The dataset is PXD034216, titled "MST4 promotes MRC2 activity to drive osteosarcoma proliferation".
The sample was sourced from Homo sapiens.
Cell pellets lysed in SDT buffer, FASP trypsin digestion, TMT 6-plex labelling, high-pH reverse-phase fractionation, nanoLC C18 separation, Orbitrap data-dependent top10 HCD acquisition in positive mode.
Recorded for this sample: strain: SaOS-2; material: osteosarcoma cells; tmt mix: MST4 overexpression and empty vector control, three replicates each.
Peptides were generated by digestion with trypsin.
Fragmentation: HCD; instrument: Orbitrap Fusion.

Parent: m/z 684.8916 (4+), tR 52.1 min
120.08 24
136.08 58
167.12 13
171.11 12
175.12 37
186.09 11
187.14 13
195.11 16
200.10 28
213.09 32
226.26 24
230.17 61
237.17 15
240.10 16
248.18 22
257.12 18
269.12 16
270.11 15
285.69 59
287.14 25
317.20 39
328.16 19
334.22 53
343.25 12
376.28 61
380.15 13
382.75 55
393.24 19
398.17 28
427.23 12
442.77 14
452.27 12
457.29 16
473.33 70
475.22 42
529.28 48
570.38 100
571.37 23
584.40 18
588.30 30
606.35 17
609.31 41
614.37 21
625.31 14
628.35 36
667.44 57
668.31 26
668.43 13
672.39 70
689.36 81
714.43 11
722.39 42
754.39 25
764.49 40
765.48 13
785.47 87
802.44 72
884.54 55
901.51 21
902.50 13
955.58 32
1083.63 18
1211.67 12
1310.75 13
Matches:
  (tmt)-INSQLVAQQVAQQYATPPPPK(tmt): confident
PTMs: a TMT 6/10/11-plex tag on the N-terminus and a TMT 6/10/11-plex tag on K21
Calculated mass: 2735.5376 Da
Precursor error: -0.1 ppm
Protein match: RING1 and YY1-binding protein (RYBP, Q8N488)
Taxon: Homo sapiens
Neutral mass: 2735.537 Da
Stretches of unproven order: S3-Q4, Q9-V10, A11-T16
Fragment assignments:
  136.08 immonium Y
  167.12 int PP-CO
  171.11 int VA
  195.11 int PP
  200.10 int AQ
  230.17 cleaved tag
  237.17 y2 2+
  257.12 int QQ
  285.69 y3 2+
  328.16 int AQQ
  334.22 y4 2+
  343.25 b1
  376.28 y1
  382.75 y5 2+
  427.23 int VAQQ
  457.29 b2
  473.33 y2
  570.38 y3
  667.44 y4
  672.39 b4
  764.49 y5
  785.47 b5
  884.54 b6
  955.58 b7
  1083.63 b8
  1310.75 b10